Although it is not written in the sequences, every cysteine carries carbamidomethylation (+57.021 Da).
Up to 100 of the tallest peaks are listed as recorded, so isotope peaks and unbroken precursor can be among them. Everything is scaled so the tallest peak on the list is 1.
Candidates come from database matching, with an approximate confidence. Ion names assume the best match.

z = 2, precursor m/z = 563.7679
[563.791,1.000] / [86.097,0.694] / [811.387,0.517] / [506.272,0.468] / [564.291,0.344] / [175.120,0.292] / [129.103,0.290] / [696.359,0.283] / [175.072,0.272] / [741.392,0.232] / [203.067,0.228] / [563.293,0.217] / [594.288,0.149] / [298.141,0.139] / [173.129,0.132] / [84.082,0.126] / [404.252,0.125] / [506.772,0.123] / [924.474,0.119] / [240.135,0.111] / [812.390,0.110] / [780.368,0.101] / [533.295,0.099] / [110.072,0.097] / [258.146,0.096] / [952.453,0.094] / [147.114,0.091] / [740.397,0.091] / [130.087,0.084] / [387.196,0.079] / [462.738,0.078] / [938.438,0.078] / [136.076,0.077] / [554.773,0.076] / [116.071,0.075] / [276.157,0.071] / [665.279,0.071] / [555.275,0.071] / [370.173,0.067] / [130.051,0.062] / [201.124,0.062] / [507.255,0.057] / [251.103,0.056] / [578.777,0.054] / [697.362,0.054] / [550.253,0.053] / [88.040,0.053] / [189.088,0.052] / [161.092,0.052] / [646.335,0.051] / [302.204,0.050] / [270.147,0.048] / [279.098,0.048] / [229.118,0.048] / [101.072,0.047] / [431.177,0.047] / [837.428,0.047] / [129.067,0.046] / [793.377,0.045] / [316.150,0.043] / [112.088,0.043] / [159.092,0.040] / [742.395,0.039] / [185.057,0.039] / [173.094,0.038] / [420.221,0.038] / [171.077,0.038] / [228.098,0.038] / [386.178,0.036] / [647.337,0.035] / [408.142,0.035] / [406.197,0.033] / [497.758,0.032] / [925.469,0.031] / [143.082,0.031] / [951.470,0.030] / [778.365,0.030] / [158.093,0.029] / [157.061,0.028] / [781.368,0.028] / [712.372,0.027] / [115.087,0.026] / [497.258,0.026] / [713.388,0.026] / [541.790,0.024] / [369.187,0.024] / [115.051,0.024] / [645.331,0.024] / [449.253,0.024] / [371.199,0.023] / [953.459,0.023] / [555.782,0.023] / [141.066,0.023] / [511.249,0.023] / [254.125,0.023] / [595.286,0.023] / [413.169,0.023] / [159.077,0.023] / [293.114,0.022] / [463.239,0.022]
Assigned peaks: 147.114 [y1]; 276.157 [y2]; 404.252 [y3]; 533.295 [y4]; 696.359 [y5]; 811.387 [y6]; 406.197 [y6 2+]; 924.474 [y7]; 462.738 [y7 2+]; 203.067 [b2]; 316.150 [b3]; 431.177 [b4]; 129.103 [y1-H2O]; 130.087 [y1-NH3]; 258.146 [y2-H2O]; 793.377 [y6-H2O]; 185.057 [b2-H2O]; 298.141 [b3-H2O]; 413.169 [b4-H2O]; 88.040 [a1]; 175.072 [a2]; 173.129 [int(SL-CO)]; 201.124 [int(SL)]; 229.118 [int(LD)]; 251.103 [int(DY-CO)]; 279.098 [int(DY)]; 293.114 [int(YE)]; 408.142 [int(DYE)]; 550.253 [int(YEKE)]; 84.082 [imm. K-NH3]; 86.097 [imm. L/I]; 136.076 [imm. Y]; 463.239 [y7 2+ M+1]; 697.362 [y5 M+1]; 812.390 [y6 M+1]
Top candidate: DSLDYEKEK
Posterior probability: 0.99
Also possible: none
Mods: none; Precursor error: +2.0 ppm; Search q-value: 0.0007; Precursor neutral mass: 1125.521 Da; Stretches of unproven order: D1-S2

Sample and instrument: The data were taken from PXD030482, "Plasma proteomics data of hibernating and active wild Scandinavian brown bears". The sample derives from Ursus arctos arctos. Conditions of this sample: material: blood plasma (EDTA); extract: 50K MWCO filter permeate. Digestion enzyme: trypsin. MS instrument: Q Exactive HF | fragmentation: HCD.